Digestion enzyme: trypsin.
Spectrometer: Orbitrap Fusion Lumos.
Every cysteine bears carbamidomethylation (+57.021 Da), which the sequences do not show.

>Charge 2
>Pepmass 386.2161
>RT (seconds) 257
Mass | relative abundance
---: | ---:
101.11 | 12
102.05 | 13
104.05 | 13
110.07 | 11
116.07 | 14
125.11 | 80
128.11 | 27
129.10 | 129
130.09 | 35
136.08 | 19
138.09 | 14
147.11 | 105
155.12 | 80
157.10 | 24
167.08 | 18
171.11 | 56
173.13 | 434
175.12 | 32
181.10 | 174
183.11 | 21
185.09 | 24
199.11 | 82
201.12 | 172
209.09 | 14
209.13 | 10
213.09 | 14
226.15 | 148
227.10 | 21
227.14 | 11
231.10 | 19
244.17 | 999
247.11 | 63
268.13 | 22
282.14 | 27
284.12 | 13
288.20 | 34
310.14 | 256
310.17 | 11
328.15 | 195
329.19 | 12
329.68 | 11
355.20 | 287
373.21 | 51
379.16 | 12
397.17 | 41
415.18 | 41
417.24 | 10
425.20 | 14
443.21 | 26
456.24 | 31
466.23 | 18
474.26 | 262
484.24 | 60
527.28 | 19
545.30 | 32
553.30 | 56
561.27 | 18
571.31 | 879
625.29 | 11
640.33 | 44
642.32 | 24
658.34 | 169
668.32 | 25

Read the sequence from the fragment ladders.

With m/z 386.2161 and charge 2+, the precursor has a neutral mass of 770.418 Da.

Take water plus a proton (19.018) as the start and read the y series from the C-terminus:
y1 147.11: +128.09 = K
y2 244.17: +97.06 = P
y3 373.21: +129.04 = E
y4 474.26: +101.05 = T
y5 571.31: +97.05 = P
y6 658.34: +87.03 = S
Mass difference, last y ion to MH+: 113.08 = L/I

The peptide matched here is LSPTEPK; its mass is calculated as 770.417 Da. Telling L from I takes more than these masses.

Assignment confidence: 0.99
What each peak is:
| m/z | ion |
|---|---|
| 244.17 | y2 |
| 571.31 | y5 |
| 173.13 | a2 |
| 355.20 | y3-H2O |
| 474.26 | y4 |
| 310.14 | internal PTE-H2O |
| 328.15 | internal PTE |
| 181.10 | internal PT-H2O |
| 201.12 | b2 |
| 658.34 | y6 |
| 226.15 | y2-H2O |
| 129.10 | y1-H2O |
| 147.11 | y1 |
| 199.11 | internal PT |
| 171.11 | internal PT-CO |
| 553.30 | y5-H2O |
| 373.21 | y3 |
| 640.33 | y6-H2O |
| 415.18 | internal SPTE |
| 130.09 | y1-NH3 |
| 456.24 | y4-H2O |
| 185.09 | internal SP |
| 157.10 | internal SP-CO |
| 227.10 | internal EP |
| 183.11 | b2-H2O |
| 231.10 | internal TE |
| 167.08 | internal SP-H2O |
| 209.09 | internal EP-H2O |
| 425.20 | internal PTEP |
| 213.09 | internal TE-H2O |
| 102.05 | immonium E |
| 101.11 | immonium K |
| 227.14 | y2-NH3 |